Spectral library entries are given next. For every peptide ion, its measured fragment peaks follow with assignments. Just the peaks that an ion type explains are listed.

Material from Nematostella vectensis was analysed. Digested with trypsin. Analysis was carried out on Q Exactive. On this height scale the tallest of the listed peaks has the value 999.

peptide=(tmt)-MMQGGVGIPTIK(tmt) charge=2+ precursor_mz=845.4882
101.07 57 Imm-Q
230.17 999 cleaved tag
333.22 113 a1
361.21 291 b1
376.27 508 y1
464.26 44 a2
489.36 205 y2
492.25 147 b2
590.41 51 y3
592.31 68 a3
620.31 169 b3
669.45 42 y4-H2O
677.33 76 b4
687.46 974 y4
734.35 168 b5
805.42 124 a6
833.42 221 b6
857.56 177 y6
890.44 583 b7
975.53 152 a8
1003.52 458 b8
1070.67 97 y9
1201.62 36 b10
1329.77 61 y11
Confidence in the match: 0.99

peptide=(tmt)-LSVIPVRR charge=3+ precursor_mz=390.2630
112.09 106 Imm-R-NH3
157.11 47 y1-H2O
169.13 70 PV-CO internal
175.12 948 y1
187.11 35 SV internal
197.13 57 PV internal
230.17 229 cleaved tag
255.66 117 y4-NH3²⁺
315.26 55 a1
320.72 54 y5²⁺
343.25 229 b1
353.23 152 PVR internal
370.25 57 y6²⁺
402.29 55 a2
412.28 122 b2-H2O
430.29 977 b2
501.36 319 a3
509.33 35 y4-H2O
510.31 500 y4-NH3
511.35 162 b3-H2O
527.34 999 y4
529.35 849 b3
623.40 44 y5-NH3
642.44 166 b4
809.49 51 y7-NH3
826.52 32 y7
Confidence in the match: 0.95

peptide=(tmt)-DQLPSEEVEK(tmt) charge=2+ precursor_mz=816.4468
101.07 34 Imm-Q
230.17 825 cleaved tag
345.20 453 b1
376.27 485 y1
443.18 60 PSEE internal
445.26 200 a2
473.25 847 b2
505.32 255 y2
542.24 38 PSEEV internal
558.34 471 a3
586.34 736 b3
604.38 171 y3
671.29 33 PSEEVE internal
683.39 46 b4
733.43 136 y4
770.42 45 b5
862.47 61 y5
871.47 24 a6
899.46 84 b6
949.50 111 y6
1000.51 39 a7
1028.51 175 b7
1046.55 999 y7
1127.57 89 b8
1159.64 123 y8
1256.61 103 b9
1270.66 60 y9-NH3
1287.69 87 y9
Confidence in the match: 0.99

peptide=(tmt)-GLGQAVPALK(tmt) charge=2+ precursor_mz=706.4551
169.10 22 PA internal
230.17 885 cleaved tag
259.20 31 a1
287.19 162 b1
372.28 103 a2
376.27 329 y1
400.27 129 b2
457.30 100 b3
489.36 118 y2
557.36 53 a4
560.40 38 y3
585.35 264 b4
628.40 110 a5
656.39 527 b5
657.45 999 y4
727.46 154 a6
755.46 575 b6
756.52 126 y5
827.55 93 y6
895.55 25 a8
923.55 83 b8
1012.63 82 y8
1036.63 64 b9
1125.72 25 y9
Confidence in the match: 0.99

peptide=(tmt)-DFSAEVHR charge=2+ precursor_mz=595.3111
102.05 27 Imm-E
110.07 713 Imm-H
112.09 67 Imm-R-NH3
157.11 46 y1-H2O
158.09 120 y1-NH3
175.12 999 y1
230.17 182 cleaved tag
237.13 59 VH internal
295.15 155 y2-NH3
312.18 75 y2
345.20 255 b1
394.22 45 y3-NH3
411.24 232 y3
464.27 45 a2
492.26 79 b2
508.25 58 b7²⁺
540.29 19 y4
551.30 21 a3
561.29 19 b3-H2O
579.29 103 b3
611.32 41 y5
622.34 48 a4
632.32 20 b4-H2O
650.33 178 b4
698.35 80 y6
751.38 143 a5
761.36 14 b5-H2O
779.37 851 b5
827.41 16 y7-H2O
828.40 21 y7-NH3
845.42 355 y7
850.45 88 a6
860.43 19 b6-H2O
878.44 444 b6
987.50 46 a7
1015.50 81 b7
Confidence in the match: 0.99

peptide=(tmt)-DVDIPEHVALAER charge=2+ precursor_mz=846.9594
110.07 307 Imm-H
112.09 31 Imm-R-NH3
158.09 51 y1-NH3
175.12 339 y1
201.09 24 AE internal
230.17 319 cleaved tag
345.20 317 b1
358.17 24 y3-NH3
364.16 37 PEH internal
375.20 39 y3
416.27 66 a2
444.27 83 b2
463.23 27 PEHV internal
488.28 27 y4
511.27 27 y9²⁺
518.27 307 b7²⁺
534.27 44 PEHVA internal
559.29 999 b3
567.80 155 b8²⁺
603.32 225 b9²⁺
644.38 39 a4
647.35 50 PEHVAL internal
659.86 49 b10²⁺
672.38 282 b4
795.45 176 y7
870.47 26 a6
898.47 141 b6
924.48 26 y8
1004.51 37 y9-NH3
1021.54 526 y9
1035.53 75 b7
1134.62 468 y10
1249.65 113 y11
1318.71 26 b10
1348.72 151 y12
Confidence in the match: 0.99